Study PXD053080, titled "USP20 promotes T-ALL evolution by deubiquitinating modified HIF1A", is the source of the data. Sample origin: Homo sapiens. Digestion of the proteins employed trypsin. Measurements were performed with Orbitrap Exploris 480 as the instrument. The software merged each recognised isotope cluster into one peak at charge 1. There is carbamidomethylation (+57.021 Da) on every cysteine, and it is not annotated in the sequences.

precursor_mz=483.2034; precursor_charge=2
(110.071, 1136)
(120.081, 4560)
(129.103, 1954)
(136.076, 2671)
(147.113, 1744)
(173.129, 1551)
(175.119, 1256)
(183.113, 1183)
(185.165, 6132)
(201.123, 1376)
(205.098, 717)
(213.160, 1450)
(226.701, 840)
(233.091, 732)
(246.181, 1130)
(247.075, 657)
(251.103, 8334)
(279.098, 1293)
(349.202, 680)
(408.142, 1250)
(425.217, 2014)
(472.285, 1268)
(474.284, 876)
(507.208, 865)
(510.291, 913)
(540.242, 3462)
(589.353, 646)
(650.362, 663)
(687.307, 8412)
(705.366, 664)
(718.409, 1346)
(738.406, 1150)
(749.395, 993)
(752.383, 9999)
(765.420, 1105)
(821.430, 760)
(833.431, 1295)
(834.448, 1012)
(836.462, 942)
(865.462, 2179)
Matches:
1. DYFDYSR (prob. 0.90)
Modifications: none
Molecular formula: C44H56N10O15
Explained intensity: 39%
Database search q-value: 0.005
From protein: Pre-mRNA-splicing factor CWC22 homolog (CWC22, Q9HCG8)
Organism: Homo sapiens
Neutral mass: 964.392 Da
Order taken from the database: D1-Y2, Y5-S6
Peaks accounted for: [(687.307, "y5"), (251.103, "a2"), (120.081, "imm. F"), (540.242, "y4"), (136.076, "imm. Y"), (425.217, "y3"), (279.098, "b2"), (175.119, "y1")]